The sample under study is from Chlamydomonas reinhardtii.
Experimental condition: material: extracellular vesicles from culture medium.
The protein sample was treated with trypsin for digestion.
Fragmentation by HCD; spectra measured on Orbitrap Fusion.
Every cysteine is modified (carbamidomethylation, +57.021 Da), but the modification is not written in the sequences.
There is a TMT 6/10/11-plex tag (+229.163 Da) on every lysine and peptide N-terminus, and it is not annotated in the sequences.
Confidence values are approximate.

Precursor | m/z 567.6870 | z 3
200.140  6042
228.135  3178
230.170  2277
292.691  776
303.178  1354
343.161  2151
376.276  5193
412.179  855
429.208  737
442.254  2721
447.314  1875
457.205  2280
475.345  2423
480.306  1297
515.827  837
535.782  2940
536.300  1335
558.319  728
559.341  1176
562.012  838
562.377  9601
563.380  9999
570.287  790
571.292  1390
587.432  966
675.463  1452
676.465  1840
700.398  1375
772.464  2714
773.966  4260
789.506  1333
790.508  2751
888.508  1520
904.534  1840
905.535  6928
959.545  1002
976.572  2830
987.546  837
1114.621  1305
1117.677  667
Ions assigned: 376.28 = y1+ | 447.31 = y2+ | 292.69 = y3++ | 1114.62 = y9+ | 587.43 = b1+ | 480.31 = b5++ | 515.83 = b6++ | 1117.68 = b7+ | 559.34 = b7++ | 562.01 = parent-NH3+++ | 230.17 = cleaved tag
Best hit: KPFAGASHAK
Assignment confidence: 99%
Modified residues: only the fixed ones
Monoisotopic mass: 1700.0342 Da
Explained intensity: 18%
Protein: Uncharacterized protein (CHLRE_12g504200v5, A8IJQ4)
Organism: Chlamydomonas reinhardtii